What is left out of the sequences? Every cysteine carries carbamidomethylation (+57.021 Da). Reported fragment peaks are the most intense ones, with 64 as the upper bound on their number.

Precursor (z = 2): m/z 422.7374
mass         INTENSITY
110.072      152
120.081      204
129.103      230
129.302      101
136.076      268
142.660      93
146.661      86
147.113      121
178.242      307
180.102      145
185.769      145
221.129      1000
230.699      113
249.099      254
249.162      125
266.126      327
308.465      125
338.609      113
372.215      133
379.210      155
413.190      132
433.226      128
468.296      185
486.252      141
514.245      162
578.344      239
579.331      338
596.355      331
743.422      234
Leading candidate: TFQHIAK [secure]
Formula: C39H61N11O10
Matched intensity: 61%
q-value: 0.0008
From protein: Acyl-coenzyme A oxidase acox-1.1 (acox-1.1, O62140)
Location: 494-500
Organism: Caenorhabditis elegans
Order not fixed by the main ion series: I5-A6
Assigned peaks:
m/z 147.113: y1
m/z 468.296: y4
m/z 596.355: y5
m/z 743.422: y6
m/z 372.215: y6 2+
m/z 514.245: b4
m/z 129.103: y1-H2O
m/z 579.331: y5-NH3
m/z 221.129: a2
m/z 486.252: a4
m/z 266.126: int QH
m/z 379.210: int QHI
m/z 110.072: imm. H
m/z 120.081: imm. F

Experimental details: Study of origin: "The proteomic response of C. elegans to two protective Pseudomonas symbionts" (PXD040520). The material is from Caenorhabditis elegans. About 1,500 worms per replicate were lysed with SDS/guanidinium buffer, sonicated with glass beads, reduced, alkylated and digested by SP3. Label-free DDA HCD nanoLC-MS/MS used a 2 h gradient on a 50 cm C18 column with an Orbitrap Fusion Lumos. Recorded for this sample: material: whole body; genotype: wild type; treatment: Escherichia coli OP50 (control); time: 12 h post L4 (young adult); medium: peptone-free medium plates. The peptides result from digestion with trypsin. The fragmentation method was HCD, and the measurements were made on Orbitrap Fusion Lumos.